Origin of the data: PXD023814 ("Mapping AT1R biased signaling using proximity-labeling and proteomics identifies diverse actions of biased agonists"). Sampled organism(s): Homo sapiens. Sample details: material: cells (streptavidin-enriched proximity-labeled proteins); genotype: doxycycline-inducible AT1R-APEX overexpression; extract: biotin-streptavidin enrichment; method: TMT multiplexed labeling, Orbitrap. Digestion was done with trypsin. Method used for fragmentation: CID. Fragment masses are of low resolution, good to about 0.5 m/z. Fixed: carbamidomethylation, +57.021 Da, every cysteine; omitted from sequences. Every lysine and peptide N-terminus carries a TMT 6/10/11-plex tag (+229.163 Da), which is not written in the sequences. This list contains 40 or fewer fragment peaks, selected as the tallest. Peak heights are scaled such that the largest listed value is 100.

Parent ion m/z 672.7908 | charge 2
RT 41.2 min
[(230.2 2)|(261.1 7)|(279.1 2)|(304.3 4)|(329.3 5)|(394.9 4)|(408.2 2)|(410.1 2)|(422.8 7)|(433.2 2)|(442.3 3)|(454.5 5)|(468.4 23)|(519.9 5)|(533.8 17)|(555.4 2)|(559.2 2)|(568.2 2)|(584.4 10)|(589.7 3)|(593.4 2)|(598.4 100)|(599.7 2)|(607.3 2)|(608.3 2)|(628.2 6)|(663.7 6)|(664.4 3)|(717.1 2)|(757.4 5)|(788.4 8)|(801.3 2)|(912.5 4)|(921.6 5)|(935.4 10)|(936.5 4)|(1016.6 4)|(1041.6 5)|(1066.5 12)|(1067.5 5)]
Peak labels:
y2 279.1
y3 410.1
y5 717.1
b3 628.2
b4 788.4
b5 935.4
b5++ 468.4
b6 1066.5
b6++ 533.8
b7++ 598.4
y2-H2O 261.1
p-H2O++ 663.7
b5 iso1 936.5
b6 iso1 1067.5
Leading candidate: HNFCFMEM (0.98)
Calculated mass: 1343.5664 Da
Matched intensity: 68%
Backbone bonds with an ion: 5 of 7
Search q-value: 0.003
Observed mass: 1343.567 Da